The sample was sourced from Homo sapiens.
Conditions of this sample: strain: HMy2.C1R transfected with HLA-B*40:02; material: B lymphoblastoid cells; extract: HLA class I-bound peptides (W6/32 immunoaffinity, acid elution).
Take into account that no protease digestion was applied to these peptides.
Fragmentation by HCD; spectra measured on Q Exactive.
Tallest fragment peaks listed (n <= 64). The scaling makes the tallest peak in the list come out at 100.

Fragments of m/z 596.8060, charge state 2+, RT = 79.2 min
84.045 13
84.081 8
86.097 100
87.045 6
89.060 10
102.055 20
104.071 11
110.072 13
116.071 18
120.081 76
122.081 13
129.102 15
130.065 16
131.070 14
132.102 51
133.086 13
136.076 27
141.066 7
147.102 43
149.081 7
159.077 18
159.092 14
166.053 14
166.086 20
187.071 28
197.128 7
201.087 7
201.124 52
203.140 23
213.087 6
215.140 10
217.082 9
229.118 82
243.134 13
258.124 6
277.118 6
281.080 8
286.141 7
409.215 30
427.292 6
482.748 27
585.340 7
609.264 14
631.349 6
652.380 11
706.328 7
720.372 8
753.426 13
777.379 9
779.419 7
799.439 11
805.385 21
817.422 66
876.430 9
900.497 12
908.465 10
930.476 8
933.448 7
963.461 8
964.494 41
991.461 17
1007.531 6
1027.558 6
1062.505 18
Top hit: VEFPLRGLDM(ox)
Conf.: very strong
PTMs: oxidation on M10; Intensity explained: 51%; Bonds covered: 6 of 9; Protein match: Ubiquitin carboxyl-terminal hydrolase 3 (USP3, Q9Y6I4); Observed mass: 1191.597 Da; Residues whose order the peaks leave open: V1-E2, L5-G7
Explained peaks: imm(E-H2O) at 84.045, imm(L/I) at 86.097, imm(E) at 102.055, imm(F) at 120.081, y(1) at 166.053, a(2) at 201.124, y(2)-CH4SO at 217.082, b(2) at 229.118, internal-EF at 277.118, y(2) at 281.080, internal-GLD at 286.141, y(7)(2+) at 409.215, y(8)(2+) at 482.748, internal-PLRGLD at 652.380, y(6) at 720.372, y(7)-CH4SO at 753.426, b(7) at 799.439, y(7) at 817.422, y(8)-CH4SO at 900.497, y(8) at 964.494, b(9) at 1027.558